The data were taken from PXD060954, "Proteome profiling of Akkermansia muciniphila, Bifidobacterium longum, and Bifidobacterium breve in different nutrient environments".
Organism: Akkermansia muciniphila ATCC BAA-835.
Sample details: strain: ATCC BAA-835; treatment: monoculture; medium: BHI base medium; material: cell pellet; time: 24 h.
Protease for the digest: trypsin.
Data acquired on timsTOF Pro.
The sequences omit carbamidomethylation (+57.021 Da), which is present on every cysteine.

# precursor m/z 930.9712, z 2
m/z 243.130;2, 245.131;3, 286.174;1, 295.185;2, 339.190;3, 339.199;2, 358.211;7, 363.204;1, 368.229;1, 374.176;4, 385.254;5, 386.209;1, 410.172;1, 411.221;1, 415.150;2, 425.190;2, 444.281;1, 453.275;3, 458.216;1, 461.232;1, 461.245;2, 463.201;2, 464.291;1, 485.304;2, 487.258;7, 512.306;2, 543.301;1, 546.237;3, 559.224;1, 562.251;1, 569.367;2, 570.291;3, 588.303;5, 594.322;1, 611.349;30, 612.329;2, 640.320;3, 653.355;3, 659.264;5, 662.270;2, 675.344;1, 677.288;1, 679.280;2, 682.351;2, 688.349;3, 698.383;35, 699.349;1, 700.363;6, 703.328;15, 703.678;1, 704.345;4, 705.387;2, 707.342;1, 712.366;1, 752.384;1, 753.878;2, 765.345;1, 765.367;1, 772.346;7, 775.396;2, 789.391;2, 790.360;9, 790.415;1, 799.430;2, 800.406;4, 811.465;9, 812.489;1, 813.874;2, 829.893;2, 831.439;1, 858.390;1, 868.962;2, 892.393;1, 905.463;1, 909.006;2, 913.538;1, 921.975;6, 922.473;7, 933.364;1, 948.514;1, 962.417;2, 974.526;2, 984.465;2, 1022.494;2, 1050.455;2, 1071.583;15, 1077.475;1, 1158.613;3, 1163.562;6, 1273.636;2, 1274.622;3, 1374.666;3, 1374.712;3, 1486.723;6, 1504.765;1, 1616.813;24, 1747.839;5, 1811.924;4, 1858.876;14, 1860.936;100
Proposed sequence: IMLETDSPYLSPEPLR
Confidence in the match: high
Chemical formula: C83H133N19O27S
Explained intensity: 65%
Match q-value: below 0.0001
Protein's organism: Akkermansia muciniphila
Residues the ladder does not order: P12-E13, P14-R16
Assigned peaks: 245.131 b2 | 358.211 b3 | 368.229 y3-NH3 | 374.176 internal MLE | 385.254 y3 | 487.258 b4 | 570.291 b5-H2O | 588.303 b5 | 594.322 y5-NH3 | 611.349 y5 | 698.383 y6 | 703.328 b6 | 772.346 b7-H2O | 790.360 b7 | 811.465 y7 | 921.975 precursor-H2O^2+ | 922.473 precursor-H2O^2+ isotope | 974.526 y8 | 1071.583 y9 | 1158.613 y10 | 1163.562 b10 | 1273.636 y11 | 1616.813 y14 | 1747.839 y15 | 1860.936 precursor